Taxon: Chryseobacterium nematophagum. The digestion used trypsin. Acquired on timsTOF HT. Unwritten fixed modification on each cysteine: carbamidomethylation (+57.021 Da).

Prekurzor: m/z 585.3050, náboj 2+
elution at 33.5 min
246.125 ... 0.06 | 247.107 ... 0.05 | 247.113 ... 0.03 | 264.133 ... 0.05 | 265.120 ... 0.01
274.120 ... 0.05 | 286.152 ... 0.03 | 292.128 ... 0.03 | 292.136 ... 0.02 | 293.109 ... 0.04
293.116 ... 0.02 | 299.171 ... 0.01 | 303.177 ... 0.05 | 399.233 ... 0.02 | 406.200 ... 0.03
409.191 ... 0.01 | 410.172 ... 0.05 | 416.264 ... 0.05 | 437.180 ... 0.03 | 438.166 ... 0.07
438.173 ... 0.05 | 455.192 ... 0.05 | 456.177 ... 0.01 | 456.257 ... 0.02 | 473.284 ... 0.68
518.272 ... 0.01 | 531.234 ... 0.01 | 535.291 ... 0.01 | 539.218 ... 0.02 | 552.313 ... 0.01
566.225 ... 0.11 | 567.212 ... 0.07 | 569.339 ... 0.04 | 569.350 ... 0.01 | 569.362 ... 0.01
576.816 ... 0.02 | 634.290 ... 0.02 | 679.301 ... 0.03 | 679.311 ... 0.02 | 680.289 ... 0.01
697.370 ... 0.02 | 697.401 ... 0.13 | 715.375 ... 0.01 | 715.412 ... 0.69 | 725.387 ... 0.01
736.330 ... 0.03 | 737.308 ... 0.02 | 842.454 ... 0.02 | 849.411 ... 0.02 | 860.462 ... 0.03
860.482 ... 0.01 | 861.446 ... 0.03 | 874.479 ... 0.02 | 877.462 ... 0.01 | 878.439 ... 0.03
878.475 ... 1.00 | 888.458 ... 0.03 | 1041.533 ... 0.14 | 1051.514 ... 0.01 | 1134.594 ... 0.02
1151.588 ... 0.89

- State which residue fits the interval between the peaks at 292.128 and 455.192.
  The residue mass of tyrosine (Y) is 163.063, which matches the gap of 163.064.

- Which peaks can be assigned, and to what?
  y2 +QR (303.18); y3 +L (416.26); y4 +G (473.28); y6 +EL (715.41); y7 +Y (878.48); y8 +Y (1041.53); b2 +QY (292.13); b3 +Y (455.19); y2-NH3 (286.15); y3-NH3 (399.23); y4-NH3 (456.26); y5-NH3 (569.34); y6-H2O (697.40); y7-H2O (860.46); y7-NH3 (861.45); b2-H2O (274.12); b3-H2O (437.18); b3-NH3 (438.17); b4-H2O (566.23); b4-NH3 (567.21); b5-H2O (679.31); b5-NH3 (680.29); b6-H2O (736.33); b6-NH3 (737.31); b7-H2O (849.41); a2 (264.13); GLQ internal (299.17); YEL internal (406.20); YYE internal (456.18)

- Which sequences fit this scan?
  QYYELGLQR (99%)

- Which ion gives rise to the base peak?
  The identity of the m/z 878.475 peak is y7: the last 7 residues (YELGLQR), charge 1+.

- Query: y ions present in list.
  y2, y3, y4, y6, y7 and y8.

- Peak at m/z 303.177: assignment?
  You are looking at y2 at m/z 303.177, which corresponds to the last 2 residues (QR), charge 1+.

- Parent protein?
  Thioredoxin family protein (D1632_16630, A0A3M7L880), residues 35 to 43; number of other genes with the same peptide: 1.